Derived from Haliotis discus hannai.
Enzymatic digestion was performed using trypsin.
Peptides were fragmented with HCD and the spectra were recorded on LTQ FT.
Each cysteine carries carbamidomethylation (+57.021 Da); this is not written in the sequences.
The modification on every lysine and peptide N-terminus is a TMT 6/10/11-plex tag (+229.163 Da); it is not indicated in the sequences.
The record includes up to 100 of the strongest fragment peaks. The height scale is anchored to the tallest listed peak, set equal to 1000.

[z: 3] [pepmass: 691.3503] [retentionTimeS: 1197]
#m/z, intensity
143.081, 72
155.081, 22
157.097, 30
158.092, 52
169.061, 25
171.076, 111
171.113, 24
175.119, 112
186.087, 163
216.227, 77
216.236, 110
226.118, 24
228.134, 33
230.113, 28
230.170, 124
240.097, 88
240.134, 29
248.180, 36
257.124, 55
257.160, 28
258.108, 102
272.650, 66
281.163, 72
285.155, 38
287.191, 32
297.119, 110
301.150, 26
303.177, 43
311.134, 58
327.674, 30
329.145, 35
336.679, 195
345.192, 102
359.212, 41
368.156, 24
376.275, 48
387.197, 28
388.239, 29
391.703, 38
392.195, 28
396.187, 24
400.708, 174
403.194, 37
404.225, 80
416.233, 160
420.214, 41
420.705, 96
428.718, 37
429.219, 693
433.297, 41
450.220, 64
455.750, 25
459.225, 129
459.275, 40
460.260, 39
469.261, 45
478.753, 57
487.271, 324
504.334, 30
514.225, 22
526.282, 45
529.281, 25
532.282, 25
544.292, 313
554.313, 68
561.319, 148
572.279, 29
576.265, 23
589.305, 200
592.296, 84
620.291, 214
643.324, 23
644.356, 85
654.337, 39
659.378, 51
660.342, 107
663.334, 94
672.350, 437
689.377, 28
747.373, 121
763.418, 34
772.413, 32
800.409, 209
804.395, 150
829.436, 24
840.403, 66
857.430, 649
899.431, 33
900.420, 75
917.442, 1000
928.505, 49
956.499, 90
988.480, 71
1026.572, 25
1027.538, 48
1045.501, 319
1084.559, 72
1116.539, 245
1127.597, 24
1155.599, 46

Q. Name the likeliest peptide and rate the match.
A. GEAGQQGVAGAP(+15.99)GSAGQTGAR (probable, 90%)

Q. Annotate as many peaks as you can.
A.
143.081: int(P(+15.99)G-CO)
157.097: int(GV)
158.092: y1-NH3
171.076: int(P(+15.99)G)
171.113: int(VA)
175.119: y1
186.087: int(GQ)
228.134: int(GVA)
230.113: int(QT)
230.170: tag ion
240.097: int(EAG-H2O)
257.124: int(QQ)
258.108: int(EAG)
285.155: int(QGV)
287.191: b1
303.177: y3
329.145: int(AP(+15.99)GS)
387.197: y4-NH3
388.239: a2
404.225: y4
416.233: b2
450.220: y10-H2O^2
459.225: y10^2
459.275: a3
469.261: b3-H2O
487.271: b3
514.225: int(P(+15.99)GSAGQ)
526.282: b4-H2O
532.282: y5
544.292: b4
572.279: y6-NH3
589.305: y6
644.356: a5
654.337: b5-H2O
660.342: y7
672.350: b5
747.373: y8
772.413: a6
800.409: b6
804.395: y9
829.436: a7
840.403: b7-NH3
857.430: b7
899.431: y10-H2O
900.420: y10-NH3
917.442: y10
928.505: a8
956.499: b8
988.480: y11
1027.538: b9
1045.501: y12
1084.559: b10
1116.539: y13
1127.597: a11
1155.599: b11

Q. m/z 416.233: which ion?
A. m/z 416.233 corresponds to b2, i.e. the first 2 residues (GE), charge 1+.

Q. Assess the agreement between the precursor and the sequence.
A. The m/z should be 691.3488 in theory, so the error is +2.2 ppm.

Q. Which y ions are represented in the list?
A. y1, y3, y4, y5, y6, y7, y8, y9, y10, y11, y12 and y13.

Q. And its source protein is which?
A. Type I collagen (A0A3G1ZIU1), residues 454 to 474.